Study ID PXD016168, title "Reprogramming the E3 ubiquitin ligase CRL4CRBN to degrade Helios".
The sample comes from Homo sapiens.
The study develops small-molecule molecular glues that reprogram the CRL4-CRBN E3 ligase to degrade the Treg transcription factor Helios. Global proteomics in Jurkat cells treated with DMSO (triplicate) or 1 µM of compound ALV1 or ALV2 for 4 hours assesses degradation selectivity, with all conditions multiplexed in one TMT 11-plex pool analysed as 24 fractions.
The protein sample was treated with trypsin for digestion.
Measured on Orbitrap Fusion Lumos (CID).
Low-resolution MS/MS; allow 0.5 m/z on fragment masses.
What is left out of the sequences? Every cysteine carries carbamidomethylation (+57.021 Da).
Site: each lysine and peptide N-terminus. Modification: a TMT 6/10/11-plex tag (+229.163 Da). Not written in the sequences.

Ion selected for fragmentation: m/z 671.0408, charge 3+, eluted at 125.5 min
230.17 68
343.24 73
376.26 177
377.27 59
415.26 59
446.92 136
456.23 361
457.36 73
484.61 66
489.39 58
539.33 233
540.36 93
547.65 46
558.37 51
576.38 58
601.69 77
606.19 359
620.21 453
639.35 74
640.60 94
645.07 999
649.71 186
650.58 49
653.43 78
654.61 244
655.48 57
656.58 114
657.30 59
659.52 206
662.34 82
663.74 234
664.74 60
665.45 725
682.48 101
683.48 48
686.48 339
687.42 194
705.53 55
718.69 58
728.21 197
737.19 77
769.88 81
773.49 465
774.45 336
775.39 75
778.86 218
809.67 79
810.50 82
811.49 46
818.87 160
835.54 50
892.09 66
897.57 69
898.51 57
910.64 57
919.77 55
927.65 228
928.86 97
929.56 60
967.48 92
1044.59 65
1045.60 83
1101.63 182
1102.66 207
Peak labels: 376.26 -> y1+ +K; 539.33 -> y2+ +Y; 686.48 -> y3+ +F; 773.49 -> y4+ +S; 910.64 -> y5+ +H; 967.48 -> y6+ +G; 778.86 -> y11++; 343.24 -> b1+ +L; 682.48 -> b4+ +IPE; 810.50 -> b5+ +Q; 897.57 -> b6+ +S; 1044.59 -> b7+ +F; 1101.63 -> b8+ +G; 620.21 -> b9++ +H; 663.74 -> b10++ +S; 818.87 -> b12++ +FY; 656.58 -> y9-H2O++; 654.61 -> b10-H2O++; 456.23 -> b2+ or y5++; 769.88 -> y11-NH3++ or y11-H2O++; 377.27 -> y1+ M+1; 540.36 -> y2+ M+1; 683.48 -> b4+ M+1; 687.42 -> y3+ M+1; 811.49 -> b5+ M+1
Rank 1: LIPEQSFGHSFYK
Probability correct: 99%
Formula: C90[13C]8H145N19[15N]2O24
Monoisotopic mass: 2010.0980 Da
Error: +1.3 ppm
Explained intensity: 44%
Backbone bonds with an ion: 11 of 12
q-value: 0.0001
Precursor neutral mass: 2010.101 Da
Order not shown by the fragments: P3-E4